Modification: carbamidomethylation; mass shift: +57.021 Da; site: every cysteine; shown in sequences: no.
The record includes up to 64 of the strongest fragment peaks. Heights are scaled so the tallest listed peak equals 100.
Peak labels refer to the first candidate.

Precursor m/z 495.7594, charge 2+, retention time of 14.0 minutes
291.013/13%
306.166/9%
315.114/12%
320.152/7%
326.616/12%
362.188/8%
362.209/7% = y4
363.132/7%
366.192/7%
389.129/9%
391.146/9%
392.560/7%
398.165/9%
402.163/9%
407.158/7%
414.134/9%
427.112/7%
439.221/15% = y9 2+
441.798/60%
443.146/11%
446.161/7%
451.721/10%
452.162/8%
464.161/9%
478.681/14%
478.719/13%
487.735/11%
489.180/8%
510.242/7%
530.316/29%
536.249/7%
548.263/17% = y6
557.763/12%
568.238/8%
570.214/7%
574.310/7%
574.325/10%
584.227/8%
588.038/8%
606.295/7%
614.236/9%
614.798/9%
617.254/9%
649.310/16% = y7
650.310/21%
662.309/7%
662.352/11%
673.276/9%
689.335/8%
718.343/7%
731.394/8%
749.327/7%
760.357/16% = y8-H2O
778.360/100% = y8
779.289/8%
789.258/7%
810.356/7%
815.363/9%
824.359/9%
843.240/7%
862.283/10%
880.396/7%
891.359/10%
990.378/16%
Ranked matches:
- LVETGEGASK | 0.99
PTMs: none
Molecular formula: C41H71N11O17
Calculated monoisotopic mass: 989.5029 Da
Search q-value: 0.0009
Protein: AraC-family transcriptional regulator (CCNA_01744, A0A0H3CA73)
Location: 356-365
Taxon: Caulobacter vibrioides

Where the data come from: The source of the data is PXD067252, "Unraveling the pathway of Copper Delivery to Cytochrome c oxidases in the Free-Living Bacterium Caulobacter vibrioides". The sample was prepared from Caulobacter vibrioides NA1000. Conditions of this sample: strain: NA1000; material: whole cells. Digested with trypsin. Data were collected on timsTOF Pro.